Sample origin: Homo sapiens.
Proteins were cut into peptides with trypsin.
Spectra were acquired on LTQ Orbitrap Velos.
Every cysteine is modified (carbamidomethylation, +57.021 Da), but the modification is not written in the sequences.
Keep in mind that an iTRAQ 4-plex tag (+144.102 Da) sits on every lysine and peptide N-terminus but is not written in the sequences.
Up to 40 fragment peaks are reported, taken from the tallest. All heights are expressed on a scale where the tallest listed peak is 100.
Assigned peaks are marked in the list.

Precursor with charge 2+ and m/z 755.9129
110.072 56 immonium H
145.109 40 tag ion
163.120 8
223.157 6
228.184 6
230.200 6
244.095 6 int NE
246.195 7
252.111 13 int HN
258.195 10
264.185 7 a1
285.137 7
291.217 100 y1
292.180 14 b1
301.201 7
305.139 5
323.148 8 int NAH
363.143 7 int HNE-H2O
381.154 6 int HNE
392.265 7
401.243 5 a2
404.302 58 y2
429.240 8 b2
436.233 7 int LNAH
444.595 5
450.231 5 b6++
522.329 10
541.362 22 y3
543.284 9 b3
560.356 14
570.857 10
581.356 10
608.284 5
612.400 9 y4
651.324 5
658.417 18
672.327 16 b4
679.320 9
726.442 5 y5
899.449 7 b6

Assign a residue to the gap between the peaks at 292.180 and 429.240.
Delta = 137.060; match: histidine (H) (residue mass 137.059).

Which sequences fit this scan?
FHNELNAHIK (prob. 99%)